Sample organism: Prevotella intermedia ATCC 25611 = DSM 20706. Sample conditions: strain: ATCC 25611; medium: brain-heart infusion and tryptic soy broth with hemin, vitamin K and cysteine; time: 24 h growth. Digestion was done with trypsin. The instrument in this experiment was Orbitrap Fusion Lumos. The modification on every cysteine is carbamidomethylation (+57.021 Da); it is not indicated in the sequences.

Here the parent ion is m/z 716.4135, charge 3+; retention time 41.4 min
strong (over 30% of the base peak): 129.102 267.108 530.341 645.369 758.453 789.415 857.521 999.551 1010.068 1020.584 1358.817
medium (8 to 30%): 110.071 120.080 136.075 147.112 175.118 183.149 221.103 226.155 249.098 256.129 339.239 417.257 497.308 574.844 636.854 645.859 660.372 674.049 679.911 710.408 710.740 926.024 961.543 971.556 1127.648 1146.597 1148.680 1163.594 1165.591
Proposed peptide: KPASLYEPIKYVLDLGGKR, probability 99%
Modifications: none
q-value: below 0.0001
Order taken from the database: S4-L5, P8-I9, G16-K18
Assignments:
y9+ 1020.584
y7+ 758.453
y8+ 857.521
y18++ 1010.068
y5+ 530.341
b9+ 999.551
b7+ 789.415
y6+ 645.369
y12+ 1358.817
y10+ 1148.680
imm Y 136.075
y1+ 175.118
y16++ 926.024
y17++ 961.543
prec-NH3+++ 710.740
y12++ 679.911
y10++ 574.844
y4+ 417.257
b11++ 645.859
prec-H2O+++ 710.408
int PAS 256.129
b5+ 497.308
b11-H2O++ 636.854
b2+ 226.155
int PIK 339.239
b6+ 660.372
a9+ 971.556
b10+ 1127.648